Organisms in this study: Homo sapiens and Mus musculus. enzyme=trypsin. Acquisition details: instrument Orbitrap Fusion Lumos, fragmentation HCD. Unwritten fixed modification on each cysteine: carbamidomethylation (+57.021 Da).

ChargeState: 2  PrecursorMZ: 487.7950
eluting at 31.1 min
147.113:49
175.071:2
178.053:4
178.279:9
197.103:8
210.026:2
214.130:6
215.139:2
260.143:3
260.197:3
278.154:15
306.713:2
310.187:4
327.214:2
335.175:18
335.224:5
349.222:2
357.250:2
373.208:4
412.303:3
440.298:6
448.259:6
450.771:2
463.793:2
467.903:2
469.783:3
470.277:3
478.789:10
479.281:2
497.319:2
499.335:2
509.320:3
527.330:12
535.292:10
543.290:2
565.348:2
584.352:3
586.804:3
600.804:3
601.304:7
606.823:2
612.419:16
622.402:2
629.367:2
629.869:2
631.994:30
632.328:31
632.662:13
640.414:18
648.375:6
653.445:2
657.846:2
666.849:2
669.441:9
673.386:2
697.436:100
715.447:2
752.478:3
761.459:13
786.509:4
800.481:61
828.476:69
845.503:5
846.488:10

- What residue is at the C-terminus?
  K, that is, lysine.

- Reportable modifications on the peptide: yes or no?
  No.

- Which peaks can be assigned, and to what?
  147.113	y1+ +K
278.154	y2+ +M
335.175	y3+ +G
448.259	y4+ +L
535.292	y5+ +S
648.375	y6+ +L
761.459	y7+ +L
214.130	b2+ +GR
327.214	b3+ +L
440.298	b4+ +L
527.330	b5+ +S
640.414	b6+ +L
697.436	b7+ +G
349.222	b7++
828.476	b8+ +M
260.143	y2-H2O+
450.771	y8-NH3++
197.103	b2-NH3+
310.187	b3-NH3+
509.320	b5-H2O+
622.402	b6-H2O+
412.303	a4+
499.335	a5+
612.419	a6+
669.441	a7+
800.481	a8+
478.789	precursor-H2O++
479.281	precursor-NH3++

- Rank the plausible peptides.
  GRLLSLGMK [0.99]

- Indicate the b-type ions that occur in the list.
  b2, b3, b4, b5, b6, b7 and b8.